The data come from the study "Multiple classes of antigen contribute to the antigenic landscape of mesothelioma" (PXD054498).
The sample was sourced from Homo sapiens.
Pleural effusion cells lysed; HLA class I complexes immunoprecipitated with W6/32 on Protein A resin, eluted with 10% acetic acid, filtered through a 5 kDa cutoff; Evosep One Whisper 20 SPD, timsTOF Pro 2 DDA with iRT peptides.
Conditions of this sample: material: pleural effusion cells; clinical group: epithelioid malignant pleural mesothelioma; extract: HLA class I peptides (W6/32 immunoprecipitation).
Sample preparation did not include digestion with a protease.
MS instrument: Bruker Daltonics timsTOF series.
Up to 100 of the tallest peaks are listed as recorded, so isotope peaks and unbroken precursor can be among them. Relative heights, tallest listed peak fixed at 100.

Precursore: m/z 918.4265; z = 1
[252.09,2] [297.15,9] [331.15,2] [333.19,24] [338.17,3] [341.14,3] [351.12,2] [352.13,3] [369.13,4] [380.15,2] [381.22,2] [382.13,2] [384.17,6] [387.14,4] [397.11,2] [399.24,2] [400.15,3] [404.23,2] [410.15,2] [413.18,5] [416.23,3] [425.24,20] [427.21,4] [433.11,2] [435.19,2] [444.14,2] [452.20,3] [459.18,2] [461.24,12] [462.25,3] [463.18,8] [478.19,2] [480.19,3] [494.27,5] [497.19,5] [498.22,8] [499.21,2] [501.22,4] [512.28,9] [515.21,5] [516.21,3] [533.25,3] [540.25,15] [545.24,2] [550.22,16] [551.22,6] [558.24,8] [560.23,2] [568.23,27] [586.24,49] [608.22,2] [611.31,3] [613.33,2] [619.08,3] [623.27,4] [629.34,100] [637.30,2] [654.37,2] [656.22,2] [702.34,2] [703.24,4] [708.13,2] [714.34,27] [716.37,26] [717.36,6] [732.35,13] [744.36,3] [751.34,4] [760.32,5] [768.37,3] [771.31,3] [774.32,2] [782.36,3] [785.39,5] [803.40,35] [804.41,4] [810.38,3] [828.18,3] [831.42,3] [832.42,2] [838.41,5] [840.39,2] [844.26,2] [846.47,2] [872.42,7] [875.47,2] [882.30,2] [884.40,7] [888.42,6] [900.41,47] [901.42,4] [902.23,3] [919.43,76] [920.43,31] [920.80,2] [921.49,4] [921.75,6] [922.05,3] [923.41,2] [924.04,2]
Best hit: DSSPAGAKW
Confidence: 99%
Other contenders: none
Mods: none | Theoretical neutral mass: 917.4243 Da | Explained intensity: 53% | Backbone bonds with an ion: 8 of 8 | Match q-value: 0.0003
Matched peaks: 333.19 [y2], 404.23 [y3], 461.24 [y4], 629.34 [y6], 716.37 [y7], 803.40 [y8], 387.14 [b4], 515.21 [b6], 586.24 [b7], 714.34 [b8], 785.39 [y8-H2O], 369.13 [b4-H2O], 497.19 [b6-H2O], 568.23 [b7-H2O], 558.24 [a7], 900.41 [prec-H2O], 297.15 [int PAGA], 425.24 [int PAGAK], 462.25 [y4 M+1], 516.21 [b6 M+1], 717.36 [y7 M+1], 804.41 [y8 M+1], 901.42 [prec-H2O M+1]